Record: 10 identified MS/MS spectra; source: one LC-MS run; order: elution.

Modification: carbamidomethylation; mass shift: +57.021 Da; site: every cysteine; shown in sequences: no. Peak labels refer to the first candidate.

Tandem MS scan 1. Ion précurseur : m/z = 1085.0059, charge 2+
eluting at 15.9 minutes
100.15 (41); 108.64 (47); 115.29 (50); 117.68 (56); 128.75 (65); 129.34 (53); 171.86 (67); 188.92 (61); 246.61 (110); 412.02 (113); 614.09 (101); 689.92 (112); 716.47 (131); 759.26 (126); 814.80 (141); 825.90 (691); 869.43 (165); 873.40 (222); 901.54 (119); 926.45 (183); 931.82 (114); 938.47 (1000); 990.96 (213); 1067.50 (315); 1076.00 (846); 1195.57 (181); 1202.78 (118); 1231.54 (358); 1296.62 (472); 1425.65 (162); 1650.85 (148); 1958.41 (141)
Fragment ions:
825.90: y16++
869.43: y17++
873.40: b8
926.45: y18++
938.47: y10
990.96: y19++
1067.50: y11
1076.00: precursor-H2O++
1195.57: y12
1231.54: b11
1296.62: y13
1425.65: y14
Rank 1: STENSPKETQEPGPGEAGPTR - 90%
Mods: none
Backbone bonds with an ion: 9 of 20
Residues the ladder does not order: S1-T2, P6-K7, P12-R21

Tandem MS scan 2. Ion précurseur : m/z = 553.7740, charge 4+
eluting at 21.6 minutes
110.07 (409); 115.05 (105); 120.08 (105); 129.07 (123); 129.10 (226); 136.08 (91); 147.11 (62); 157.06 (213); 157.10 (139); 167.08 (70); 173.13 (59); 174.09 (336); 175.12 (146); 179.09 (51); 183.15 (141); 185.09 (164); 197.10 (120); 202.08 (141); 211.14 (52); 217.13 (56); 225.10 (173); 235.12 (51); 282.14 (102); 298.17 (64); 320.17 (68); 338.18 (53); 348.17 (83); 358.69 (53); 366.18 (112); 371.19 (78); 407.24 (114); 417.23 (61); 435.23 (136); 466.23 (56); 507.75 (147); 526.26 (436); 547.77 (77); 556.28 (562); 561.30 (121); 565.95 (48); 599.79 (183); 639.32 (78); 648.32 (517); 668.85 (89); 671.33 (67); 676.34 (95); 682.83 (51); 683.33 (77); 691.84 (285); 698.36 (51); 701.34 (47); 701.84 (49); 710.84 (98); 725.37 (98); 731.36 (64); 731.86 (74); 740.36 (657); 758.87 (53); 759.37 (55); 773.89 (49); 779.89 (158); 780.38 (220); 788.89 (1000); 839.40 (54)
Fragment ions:
110.07: imm H
136.08: imm Y
157.10: int SP-CO
167.08: int SP-H2O
174.09: a2
175.12: y1
183.15: int PI-CO
185.09: int SP
197.10: int SH-CO
202.08: b2
211.14: int PI
225.10: int SH
235.12: int HP
282.14: int PPS
298.17: int SPI
338.18: y6-H2O++
371.19: y10+++
435.23: int PISH
466.23: int PPSPS
507.75: b10++
526.26: y15+++
547.77: y10-NH3++
556.28: y10++
599.79: b12++
639.32: y12-H2O++
648.32: y12++
676.34: y6-NH3
682.83: y13-H2O++
683.33: y13-NH3++
691.84: y13++
731.36: y14-H2O++
731.86: y14-NH3++
740.36: y14++
779.89: y15-H2O++
780.38: y15-NH3++
788.89: y15++
839.40: y7-NH3
Rank 1: NSPISHPPSPSPSAYSSRTSR - 90%
Mods: none
Backbone bonds with an ion: 9 of 20
Residues the ladder does not order: N1-S2, P3-H6, S13-S20

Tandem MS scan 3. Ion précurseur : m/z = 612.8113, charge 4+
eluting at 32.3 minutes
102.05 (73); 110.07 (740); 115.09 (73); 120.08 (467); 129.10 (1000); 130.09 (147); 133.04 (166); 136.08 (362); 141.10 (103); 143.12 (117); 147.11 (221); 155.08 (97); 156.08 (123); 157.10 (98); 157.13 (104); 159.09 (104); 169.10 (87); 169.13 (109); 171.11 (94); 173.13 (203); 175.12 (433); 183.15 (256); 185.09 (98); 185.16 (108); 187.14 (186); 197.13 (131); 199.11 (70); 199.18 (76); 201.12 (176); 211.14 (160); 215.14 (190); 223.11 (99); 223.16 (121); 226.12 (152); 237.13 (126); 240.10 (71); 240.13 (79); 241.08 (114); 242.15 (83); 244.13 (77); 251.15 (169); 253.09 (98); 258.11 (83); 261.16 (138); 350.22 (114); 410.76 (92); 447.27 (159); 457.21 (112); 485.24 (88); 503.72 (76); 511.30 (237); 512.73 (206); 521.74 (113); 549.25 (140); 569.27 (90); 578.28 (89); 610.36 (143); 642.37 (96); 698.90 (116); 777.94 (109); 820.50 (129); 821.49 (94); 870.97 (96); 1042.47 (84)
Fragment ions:
102.05: imm E
110.07: imm H
129.10: y1-H2O
130.09: y1-NH3
133.04: imm C(cam)
147.11: y1
244.13: y2-NH3
253.09: b2
261.16: y2
350.22: int IVH
410.76: y7++
447.27: int PIVH
511.30: y4
512.73: b9-H2O++
521.74: b9++
569.27: b10-H2O++
578.28: b10++
610.36: y5
820.50: y7
Rank 1: HDKEACSLTLQEESPIVHINK - 90%
Mods: only the fixed ones
Backbone bonds with an ion: 8 of 20
Residues the ladder does not order: H1-D2, K3-T9, Q11-S14, P15-I16, H18-I19

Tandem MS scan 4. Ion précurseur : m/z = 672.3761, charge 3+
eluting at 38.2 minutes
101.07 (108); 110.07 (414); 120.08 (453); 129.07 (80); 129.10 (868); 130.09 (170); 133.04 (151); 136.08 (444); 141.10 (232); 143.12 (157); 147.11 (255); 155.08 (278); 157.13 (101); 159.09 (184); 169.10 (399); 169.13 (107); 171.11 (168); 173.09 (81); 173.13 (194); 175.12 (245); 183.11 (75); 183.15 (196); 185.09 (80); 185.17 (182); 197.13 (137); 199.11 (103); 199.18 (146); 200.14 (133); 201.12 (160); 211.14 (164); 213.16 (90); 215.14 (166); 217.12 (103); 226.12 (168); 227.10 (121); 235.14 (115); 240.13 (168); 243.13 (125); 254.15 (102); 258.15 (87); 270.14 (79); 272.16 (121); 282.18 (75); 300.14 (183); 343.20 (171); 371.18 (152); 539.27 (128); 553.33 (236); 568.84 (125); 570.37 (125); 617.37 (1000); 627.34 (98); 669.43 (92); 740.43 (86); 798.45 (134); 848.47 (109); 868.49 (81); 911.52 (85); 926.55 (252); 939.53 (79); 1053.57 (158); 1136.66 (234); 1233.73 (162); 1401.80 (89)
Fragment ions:
129.10: y1-H2O
130.09: y1-NH3
147.11: y1
155.08: b2-H2O
173.09: b2
200.14: y3-NH3++
226.12: b3-H2O
240.13: int APA
254.15: int VGP
270.14: int TAP
300.14: int PAM
371.18: int APAM
568.84: y11++
570.37: y5
617.37: y12++
669.43: y6
926.55: y9
1136.66: y11
1233.73: y12
1401.80: y14
Rank 1: ATAPAMAPAPPLGAEVGPLRK - 90%
Mods: none
Backbone bonds with an ion: 8 of 20
Residues the ladder does not order: A1-T2, A3-A7, P8-A9, P11-L12, G13-E15, G17-R20

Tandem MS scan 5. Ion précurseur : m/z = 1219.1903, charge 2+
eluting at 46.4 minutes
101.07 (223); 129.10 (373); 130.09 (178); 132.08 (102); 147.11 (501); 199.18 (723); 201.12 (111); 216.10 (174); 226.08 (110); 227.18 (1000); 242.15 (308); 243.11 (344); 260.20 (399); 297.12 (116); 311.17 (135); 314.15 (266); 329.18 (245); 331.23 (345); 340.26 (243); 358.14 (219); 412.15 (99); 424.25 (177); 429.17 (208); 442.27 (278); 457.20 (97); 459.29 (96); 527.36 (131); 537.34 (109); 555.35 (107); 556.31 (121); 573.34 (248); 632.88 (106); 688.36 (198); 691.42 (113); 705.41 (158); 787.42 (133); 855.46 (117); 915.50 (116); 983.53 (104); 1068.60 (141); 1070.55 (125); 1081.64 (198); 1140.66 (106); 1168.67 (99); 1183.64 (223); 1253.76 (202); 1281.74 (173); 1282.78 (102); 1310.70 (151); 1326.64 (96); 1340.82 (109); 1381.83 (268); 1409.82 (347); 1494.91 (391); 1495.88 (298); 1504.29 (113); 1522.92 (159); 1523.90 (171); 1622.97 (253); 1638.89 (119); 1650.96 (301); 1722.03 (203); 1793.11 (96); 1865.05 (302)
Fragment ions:
101.07: imm Q
129.10: y1-H2O
130.09: y1-NH3
147.11: y1
199.18: a2
201.12: int LS
216.10: int SQ
227.18: b2
242.15: int QL
243.11: int NQ
260.20: y2
311.17: int LSQ-H2O
314.15: int NQA
329.18: int LSQ
331.23: y3
340.26: b3
358.14: int DNQ
429.17: int DNQA
442.27: y4-NH3
457.20: int QVDN
459.29: y4
537.34: b5-H2O
555.35: b5
556.31: y5-NH3
573.34: y5
688.36: y6
705.41: b12++
787.42: y7
915.50: y8
1081.64: b9
1168.67: b10
1253.76: a11
1281.74: b11
1381.83: a12
1409.82: b12
1494.91: a13
1522.92: b13
1622.97: a14
1650.96: b14
1865.05: b16
Rank 1: LLLSQLEQRSLQLQVDNQALK - 99%
Mods: none
Backbone bonds with an ion: 15 of 20
Residues the ladder does not order: S4-Q5, L6-R9

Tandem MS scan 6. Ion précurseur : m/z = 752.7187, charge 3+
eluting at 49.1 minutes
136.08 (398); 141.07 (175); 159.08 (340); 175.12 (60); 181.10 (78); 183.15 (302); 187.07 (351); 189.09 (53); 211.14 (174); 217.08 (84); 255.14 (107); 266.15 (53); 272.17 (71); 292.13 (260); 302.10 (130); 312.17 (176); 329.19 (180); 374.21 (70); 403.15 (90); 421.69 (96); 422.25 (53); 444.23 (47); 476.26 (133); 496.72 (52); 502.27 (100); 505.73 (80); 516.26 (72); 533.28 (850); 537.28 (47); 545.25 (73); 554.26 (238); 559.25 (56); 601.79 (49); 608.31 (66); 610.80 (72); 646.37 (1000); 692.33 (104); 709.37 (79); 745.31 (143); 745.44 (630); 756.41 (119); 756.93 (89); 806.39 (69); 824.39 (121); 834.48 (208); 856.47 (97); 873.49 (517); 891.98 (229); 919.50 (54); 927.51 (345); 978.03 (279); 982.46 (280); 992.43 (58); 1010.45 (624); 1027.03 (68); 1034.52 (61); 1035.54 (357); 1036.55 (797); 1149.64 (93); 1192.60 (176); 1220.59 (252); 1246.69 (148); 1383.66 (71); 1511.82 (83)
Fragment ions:
136.08: imm Y
159.08: a2
175.12: y1
183.15: int PI-CO
187.07: b2
189.09: int DT-CO
211.14: int PI
217.08: int DT
255.14: y2-NH3
266.15: int PPA
272.17: y2
292.13: int YQ
302.10: b3
312.17: y3-NH3
329.19: y3
374.21: int PIY
403.15: b4
421.69: b8++
422.25: int RPPA
476.26: y4
496.72: b10-H2O++
502.27: int PIYQ
505.73: b10++
516.26: y5-NH3
533.28: y5
545.25: b11-H2O++
554.26: b11++
601.79: b12-H2O++
610.80: b12++
646.37: y6
692.33: b13++
745.31: b7
745.44: y7
834.48: y15++
856.47: y8-NH3
873.49: y8
891.98: y16++
927.51: y17++
978.03: y18++
982.46: a10
1010.45: b10
1027.03: y19-NH3++
1035.54: y19++
1036.55: y9
1149.64: y10
1192.60: a12
1220.59: b12
1246.69: y11
1383.66: b13
Rank 1: GEDTADRPPAPIYQVLGFGPR - 99%
Mods: none
Backbone bonds with an ion: 18 of 20
Residues the ladder does not order: G1-E2, P9-A10

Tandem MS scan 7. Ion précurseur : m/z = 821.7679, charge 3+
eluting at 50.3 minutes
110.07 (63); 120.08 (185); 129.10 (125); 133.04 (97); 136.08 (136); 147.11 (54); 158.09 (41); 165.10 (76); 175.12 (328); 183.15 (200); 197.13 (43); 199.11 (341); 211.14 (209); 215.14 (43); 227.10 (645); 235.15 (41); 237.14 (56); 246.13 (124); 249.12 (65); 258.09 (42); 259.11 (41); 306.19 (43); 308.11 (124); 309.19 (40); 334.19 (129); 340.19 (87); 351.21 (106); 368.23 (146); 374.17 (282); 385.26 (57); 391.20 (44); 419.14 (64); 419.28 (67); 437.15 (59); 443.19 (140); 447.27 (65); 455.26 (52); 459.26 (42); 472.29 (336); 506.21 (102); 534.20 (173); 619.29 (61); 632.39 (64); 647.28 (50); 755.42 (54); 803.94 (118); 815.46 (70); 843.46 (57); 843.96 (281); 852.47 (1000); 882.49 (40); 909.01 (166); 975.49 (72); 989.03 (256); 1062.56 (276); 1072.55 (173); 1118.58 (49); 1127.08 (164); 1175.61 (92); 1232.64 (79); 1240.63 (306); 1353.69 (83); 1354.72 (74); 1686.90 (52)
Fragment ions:
120.08: imm F
133.04: imm C(cam)
158.09: y1-NH3
175.12: y1
183.15: a2
197.13: int TL-H2O
199.11: int PE-CO
211.14: b2
215.14: int TL
227.10: int PE
258.09: int PC
308.11: int FC
340.19: b3
351.21: int PPR
368.23: y3-NH3
374.17: int PEF
385.26: y3
419.14: int EFC-H2O
437.15: int EFC
455.26: y4-NH3
472.29: y4
534.20: int PEFC
619.29: a5
632.39: int PPRLPA
647.28: b5
755.42: y13++
803.94: y14++
815.46: y7
843.46: y15-H2O++
843.96: y15-NH3++
852.47: y15++
909.01: y16++
975.49: y8
989.03: y17++
1062.56: y18++
1072.55: y9
1118.58: y19-NH3++
1127.08: y19++
1175.61: y20++
1240.63: y11
1686.90: y15-NH3
Rank 1: IPEFCIPPRLPAPCTLESPIR - 99%
Mods: only the fixed ones
Backbone bonds with an ion: 15 of 20
Residues the ladder does not order: R9-L10, P11-A12, T15-E17, P19-I20

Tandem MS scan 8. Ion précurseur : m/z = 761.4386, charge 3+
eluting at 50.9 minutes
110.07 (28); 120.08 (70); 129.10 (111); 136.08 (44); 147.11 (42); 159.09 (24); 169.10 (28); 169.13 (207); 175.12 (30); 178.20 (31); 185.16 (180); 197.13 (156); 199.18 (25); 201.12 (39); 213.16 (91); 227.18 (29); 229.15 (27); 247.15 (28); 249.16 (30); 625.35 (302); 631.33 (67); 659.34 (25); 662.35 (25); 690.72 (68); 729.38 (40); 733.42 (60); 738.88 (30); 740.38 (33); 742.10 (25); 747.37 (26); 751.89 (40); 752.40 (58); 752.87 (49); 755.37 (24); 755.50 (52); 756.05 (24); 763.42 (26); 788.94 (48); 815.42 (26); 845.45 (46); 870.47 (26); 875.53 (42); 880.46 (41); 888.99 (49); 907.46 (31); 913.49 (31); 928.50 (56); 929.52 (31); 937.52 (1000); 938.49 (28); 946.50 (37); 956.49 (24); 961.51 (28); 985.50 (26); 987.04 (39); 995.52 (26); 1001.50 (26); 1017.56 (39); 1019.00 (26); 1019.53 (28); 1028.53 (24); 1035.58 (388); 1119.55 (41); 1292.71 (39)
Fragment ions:
129.10: y1-H2O
136.08: imm Y
147.11: y1
169.13: int VP-CO
185.16: a2
197.13: int VP
201.12: int SL
213.16: b2
229.15: y2-NH3
690.72: y19+++
755.50: y7
788.94: y14++
888.99: y16++
937.52: y17++
1035.58: y19++
Rank 1: LVPVPSLSEADKYQPLSLVVK - 90%
Mods: none
Backbone bonds with an ion: 6 of 20
Residues the ladder does not order: L1-V2, P3-V4, S6-L7, S8-Q14, P15-V20

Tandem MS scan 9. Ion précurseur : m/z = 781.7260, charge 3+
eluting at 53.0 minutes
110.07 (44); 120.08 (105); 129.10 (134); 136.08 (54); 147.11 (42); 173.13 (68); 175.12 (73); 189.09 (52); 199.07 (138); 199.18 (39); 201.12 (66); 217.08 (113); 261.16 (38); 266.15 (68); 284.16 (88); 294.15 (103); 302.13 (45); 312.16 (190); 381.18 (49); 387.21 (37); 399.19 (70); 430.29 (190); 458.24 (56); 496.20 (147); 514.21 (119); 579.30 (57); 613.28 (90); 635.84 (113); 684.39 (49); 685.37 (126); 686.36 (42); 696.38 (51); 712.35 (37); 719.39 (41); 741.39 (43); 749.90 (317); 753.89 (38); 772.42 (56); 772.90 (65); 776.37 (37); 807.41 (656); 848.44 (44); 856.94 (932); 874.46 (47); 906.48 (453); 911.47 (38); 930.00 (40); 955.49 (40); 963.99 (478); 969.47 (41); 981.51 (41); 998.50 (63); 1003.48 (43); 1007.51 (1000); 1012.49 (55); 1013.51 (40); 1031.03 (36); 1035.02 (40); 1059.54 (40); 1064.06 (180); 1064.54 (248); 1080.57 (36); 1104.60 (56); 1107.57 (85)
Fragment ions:
173.13: int SI-CO
175.12: y1
189.09: a2
199.07: b2-H2O
201.12: int SI
217.08: b2
302.13: int SDV
312.16: b3-H2O
399.19: b4-H2O
430.29: y3
458.24: y7++
514.21: b5-H2O
579.30: y9++
613.28: b6-H2O
635.84: y10++
685.37: y11++
712.35: b7-H2O
749.90: y12++
807.41: y13++
848.44: y14-NH3++
856.94: y14++
906.48: y15++
963.99: y16++
998.50: y17-H2O++
1007.51: y17++
1012.49: y8-NH3
1064.06: y18++
1107.57: y19++
Rank 1: ESISDVVDEVIQNCPIDVRR - 99%
Mods: only the fixed ones
Backbone bonds with an ion: 14 of 19
Residues the ladder does not order: Q12-N13, C14-D17, V18-R19

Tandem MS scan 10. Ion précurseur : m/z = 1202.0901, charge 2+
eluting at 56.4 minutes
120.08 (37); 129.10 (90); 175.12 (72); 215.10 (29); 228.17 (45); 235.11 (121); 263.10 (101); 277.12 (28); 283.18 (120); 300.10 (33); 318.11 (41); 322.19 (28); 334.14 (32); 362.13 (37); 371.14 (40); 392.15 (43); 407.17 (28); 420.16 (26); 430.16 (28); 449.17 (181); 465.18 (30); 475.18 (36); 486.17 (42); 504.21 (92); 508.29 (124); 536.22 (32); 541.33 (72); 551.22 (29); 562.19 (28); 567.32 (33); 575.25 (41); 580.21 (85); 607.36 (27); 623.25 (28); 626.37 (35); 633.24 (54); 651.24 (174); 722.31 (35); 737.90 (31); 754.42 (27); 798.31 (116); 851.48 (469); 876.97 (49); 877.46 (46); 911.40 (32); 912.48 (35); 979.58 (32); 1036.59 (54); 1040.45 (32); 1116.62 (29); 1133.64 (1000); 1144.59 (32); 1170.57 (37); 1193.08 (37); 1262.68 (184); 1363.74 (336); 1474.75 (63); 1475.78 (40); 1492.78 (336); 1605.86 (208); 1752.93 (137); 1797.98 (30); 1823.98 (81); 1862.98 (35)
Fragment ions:
120.08: imm F
175.12: y1
235.11: a2
263.10: b2
277.12: int FE
283.18: int PGK
300.10: int EGM-H2O
318.11: int EGM
322.19: y2
334.14: int FEG
392.15: b3
407.17: int GMAF
449.17: b4
465.18: int FEGM
508.29: y4
562.19: b5-H2O
567.32: y10++
580.21: b5
607.36: y5
623.25: a6
626.37: int PGKPFV
633.24: b6-H2O
651.24: b6
737.90: y13-H2O++
754.42: y6
798.31: b7
851.48: y7
876.97: y15++
911.40: b8
912.48: y16++
979.58: y8
1036.59: y9
1040.45: b9
1116.62: y10-NH3
1133.64: y10
1144.59: y20++
1193.08: precursor-H2O++
1262.68: y11
1363.74: y12
1474.75: y13-H2O
1475.78: y13-NH3
1492.78: y13
1605.86: y14
1752.93: y15
1823.98: y16
Rank 1: DFEGMAFLETEPGKPFVSVFR - 99%
Mods: none
Backbone bonds with an ion: 19 of 20
Residues the ladder does not order: S18-V19

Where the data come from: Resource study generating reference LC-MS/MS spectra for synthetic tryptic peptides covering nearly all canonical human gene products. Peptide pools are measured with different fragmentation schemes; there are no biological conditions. Recorded for this sample: run type: standard. Fragmented using HCD. These are synthetic peptides, not a digest.